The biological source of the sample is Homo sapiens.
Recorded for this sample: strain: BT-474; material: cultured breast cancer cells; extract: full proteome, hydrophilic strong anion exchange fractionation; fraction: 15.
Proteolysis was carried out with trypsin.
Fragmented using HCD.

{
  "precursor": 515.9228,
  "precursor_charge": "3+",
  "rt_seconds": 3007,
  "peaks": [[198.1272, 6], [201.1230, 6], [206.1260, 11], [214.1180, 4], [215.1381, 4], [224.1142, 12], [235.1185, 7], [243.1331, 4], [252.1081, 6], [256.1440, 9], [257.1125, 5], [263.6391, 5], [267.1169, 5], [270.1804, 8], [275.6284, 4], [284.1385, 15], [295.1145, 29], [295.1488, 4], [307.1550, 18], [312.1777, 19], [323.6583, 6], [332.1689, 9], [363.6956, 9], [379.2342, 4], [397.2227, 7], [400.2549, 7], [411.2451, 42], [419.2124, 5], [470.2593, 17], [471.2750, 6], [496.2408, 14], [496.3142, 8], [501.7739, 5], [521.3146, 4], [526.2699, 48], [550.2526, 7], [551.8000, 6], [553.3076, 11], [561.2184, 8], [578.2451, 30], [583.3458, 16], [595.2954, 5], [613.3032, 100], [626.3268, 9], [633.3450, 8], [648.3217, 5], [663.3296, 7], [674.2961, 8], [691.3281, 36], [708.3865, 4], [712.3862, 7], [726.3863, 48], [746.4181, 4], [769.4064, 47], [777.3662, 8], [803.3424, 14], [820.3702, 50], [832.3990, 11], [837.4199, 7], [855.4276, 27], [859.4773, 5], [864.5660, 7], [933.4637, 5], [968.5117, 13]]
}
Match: [Carbamyl]-NHPWLELSDVHR [confident, 99%]
Modifications: carbamylation on the N-terminus; Chemical formula: C68H100N22O20; Precursor error: -1.2 ppm; Share of listed intensity explained: 70%; Bonds covered: 8 of 11; Protein: Polymerase delta-interacting protein 2 (POLDIP2, Q9Y2S7); Organism: Homo sapiens; Order not fixed by the main ion series: N1-H2, P3-W4, H11-R12
Identified fragments:
mz,ion
201.1230,internal-LS
206.1260,y3++
215.1381,internal-LE-CO
235.1185,internal-HP
243.1331,internal-LE
256.1440,internal-PW-CO
263.6391,y4++
267.1169,a2+
284.1385,internal-PW
295.1145,b2+
295.1488,y2-NH3+
307.1550,y5++
312.1777,y2+
363.6956,y6++
397.2227,internal-PWL
411.2451,y3+
419.2124,y7-H2O++
526.2699,y4+
550.2526,a4+
561.2184,b4-NH3+
578.2451,b4+
595.2954,y5-H2O+
613.3032,y5+
626.3268,y10++
663.3296,a5+
674.2961,b5-NH3+
691.3281,b5+
726.3863,y6+
803.3424,b6-NH3+
820.3702,b6+
837.4199,y7-H2O+
855.4276,y7+
968.5117,y8+